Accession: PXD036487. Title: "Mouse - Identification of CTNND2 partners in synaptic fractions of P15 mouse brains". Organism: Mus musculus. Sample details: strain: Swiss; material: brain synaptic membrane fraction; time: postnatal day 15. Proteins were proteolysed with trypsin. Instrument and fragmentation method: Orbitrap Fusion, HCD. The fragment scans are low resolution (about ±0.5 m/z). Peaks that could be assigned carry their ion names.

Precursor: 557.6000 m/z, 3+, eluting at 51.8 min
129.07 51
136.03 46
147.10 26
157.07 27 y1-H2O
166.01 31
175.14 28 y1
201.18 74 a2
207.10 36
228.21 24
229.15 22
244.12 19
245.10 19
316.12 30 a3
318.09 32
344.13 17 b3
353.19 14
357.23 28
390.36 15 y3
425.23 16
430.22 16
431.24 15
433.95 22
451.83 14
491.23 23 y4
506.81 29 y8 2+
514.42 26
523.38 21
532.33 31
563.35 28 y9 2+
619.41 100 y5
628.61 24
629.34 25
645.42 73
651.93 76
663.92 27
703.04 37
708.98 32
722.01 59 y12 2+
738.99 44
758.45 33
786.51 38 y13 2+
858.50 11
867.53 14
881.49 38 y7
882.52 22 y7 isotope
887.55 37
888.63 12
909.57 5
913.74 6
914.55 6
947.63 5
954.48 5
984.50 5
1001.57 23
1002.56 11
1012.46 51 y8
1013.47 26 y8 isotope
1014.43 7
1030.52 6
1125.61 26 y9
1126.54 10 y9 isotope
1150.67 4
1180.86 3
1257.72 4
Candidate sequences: {"VEDAMLMFDKTTNR": "99%"}
Modifications: none
Calculated mass: 1669.7804 Da
Error: -1.3 ppm
Explained intensity: 38%
Backbone bonds with an ion: 10 of 13